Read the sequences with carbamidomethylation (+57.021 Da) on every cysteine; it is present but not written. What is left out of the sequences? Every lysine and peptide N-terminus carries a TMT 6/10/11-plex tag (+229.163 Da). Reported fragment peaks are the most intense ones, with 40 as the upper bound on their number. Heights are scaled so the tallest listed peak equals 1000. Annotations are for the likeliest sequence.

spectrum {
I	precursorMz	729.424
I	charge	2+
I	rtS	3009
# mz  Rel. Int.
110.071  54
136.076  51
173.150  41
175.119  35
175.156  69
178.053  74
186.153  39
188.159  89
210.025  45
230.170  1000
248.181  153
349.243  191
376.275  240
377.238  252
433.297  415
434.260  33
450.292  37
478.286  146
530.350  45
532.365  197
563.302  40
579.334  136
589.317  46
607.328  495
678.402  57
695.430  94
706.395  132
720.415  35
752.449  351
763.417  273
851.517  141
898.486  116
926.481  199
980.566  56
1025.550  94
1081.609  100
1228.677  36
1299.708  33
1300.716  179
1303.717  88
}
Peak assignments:
mz,ion
136.076,immonium Y
230.170,whole tag
349.243,a1
376.275,y1
377.238,b1
433.297,y2
450.292,a2
478.286,b2
532.365,y3
579.334,a3
589.317,b3-H2O
607.328,b3
678.402,y4-NH3
695.430,y4
706.395,b4
720.415,precursor-H2O^2
752.449,y5
763.417,b5
851.517,y6
898.486,a6
926.481,b6
980.566,y7
1025.550,b7
1081.609,y8
Leading candidate: FTEVGYVGK [firm, 99%]
PTMs: only the fixed ones | Chemical formula: C63[13C]8H110N12[15N]2O18 | Share of listed intensity explained: 82% | Cleavages seen: 8 of 8 | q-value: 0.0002 | Residues the ladder does not order: none

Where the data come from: Protease: trypsin.